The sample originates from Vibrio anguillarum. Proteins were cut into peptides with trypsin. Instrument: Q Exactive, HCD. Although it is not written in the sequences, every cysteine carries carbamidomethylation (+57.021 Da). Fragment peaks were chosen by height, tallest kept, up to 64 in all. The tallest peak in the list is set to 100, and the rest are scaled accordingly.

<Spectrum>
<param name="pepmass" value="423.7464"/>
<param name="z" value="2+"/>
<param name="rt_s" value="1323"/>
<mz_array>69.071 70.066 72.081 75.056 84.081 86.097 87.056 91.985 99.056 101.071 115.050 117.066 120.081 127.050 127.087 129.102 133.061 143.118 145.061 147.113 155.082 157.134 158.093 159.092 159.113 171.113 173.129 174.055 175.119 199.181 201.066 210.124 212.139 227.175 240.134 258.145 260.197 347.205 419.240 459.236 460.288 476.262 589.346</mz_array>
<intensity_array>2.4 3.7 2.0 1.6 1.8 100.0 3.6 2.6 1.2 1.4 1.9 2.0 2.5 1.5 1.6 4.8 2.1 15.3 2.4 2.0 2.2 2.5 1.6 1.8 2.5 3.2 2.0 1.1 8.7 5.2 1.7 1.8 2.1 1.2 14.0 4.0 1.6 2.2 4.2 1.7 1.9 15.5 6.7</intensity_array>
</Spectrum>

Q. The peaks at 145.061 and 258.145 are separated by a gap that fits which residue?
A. The peaks are 113.084 apart, matching leucine or isoleucine (L/I) with residue mass 113.084.

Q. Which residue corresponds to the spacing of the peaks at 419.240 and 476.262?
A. Measured gap 57.022 versus residue mass 57.021: a match to glycine (G).

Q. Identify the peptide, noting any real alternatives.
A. GSIIGPFR
ID confidence: very high
Lower-ranked matches: -

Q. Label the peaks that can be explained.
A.
175.119	y1
419.240	y3
476.262	y4
589.346	y5
145.061	b2
258.145	b3
158.093	y1-NH3
459.236	y4-NH3
127.050	b2-H2O
240.134	b3-H2O
117.066	a2
127.087	int. GP-CO
143.118	int. IG-CO
155.082	int. GP
171.113	int. IG
199.181	int. II-CO
227.175	int. II
70.066	imm. P
86.097	imm. L/I
120.081	imm. F

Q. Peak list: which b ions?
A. b2 and b3.